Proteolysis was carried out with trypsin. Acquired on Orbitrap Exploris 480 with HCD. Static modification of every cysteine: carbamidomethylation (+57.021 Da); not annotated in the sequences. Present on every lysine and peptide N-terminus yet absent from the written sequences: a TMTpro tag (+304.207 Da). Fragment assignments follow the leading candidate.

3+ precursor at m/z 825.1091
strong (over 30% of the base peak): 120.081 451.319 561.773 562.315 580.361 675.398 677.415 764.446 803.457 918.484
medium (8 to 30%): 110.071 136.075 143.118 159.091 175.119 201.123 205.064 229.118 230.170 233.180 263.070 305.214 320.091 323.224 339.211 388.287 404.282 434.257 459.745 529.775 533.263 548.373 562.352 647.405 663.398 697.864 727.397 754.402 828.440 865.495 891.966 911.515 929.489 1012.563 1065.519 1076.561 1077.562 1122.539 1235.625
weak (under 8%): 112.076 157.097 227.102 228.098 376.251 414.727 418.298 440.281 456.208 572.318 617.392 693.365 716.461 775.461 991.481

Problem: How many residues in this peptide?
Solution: The peptide is 16 residues long.

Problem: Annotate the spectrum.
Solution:
  120.08 imm(F)
  201.12 DL-CO internal
  205.06 M[Oxidation]G internal
  227.10 PE internal
  229.12 DL internal
  263.07 DM[Oxidation] internal
  305.21 whole tag
  320.09 DM[Oxidation]G internal
  339.21 y_3++
  434.26 b_1
  451.32 y_1
  562.32 b_2
  562.35 y_2-H2O
  580.36 y_2
  647.41 a_3
  675.40 b_3
  677.42 y_3
  764.45 y_4
  775.46 a_4
  803.46 b_4
  911.52 y_5
  918.48 b_5
  1065.52 b_6
  1122.54 b_7
  1235.63 b_8

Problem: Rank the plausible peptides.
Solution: EQLQDM[Oxidation]GLVDLFSPEK
Estimated probability: 0.99

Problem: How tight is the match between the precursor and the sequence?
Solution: The m/z should be 825.1095 in theory, so the error is -0.5 ppm.

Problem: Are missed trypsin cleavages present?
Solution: Count: 0.

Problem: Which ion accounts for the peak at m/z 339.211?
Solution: Ion: y_3++. m/z: 339.211. Corresponds to the last 3 residues (PEK), charge 2+.

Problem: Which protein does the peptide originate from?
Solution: Antithrombin-III (SERPINC1, P01008), residues 365 to 380.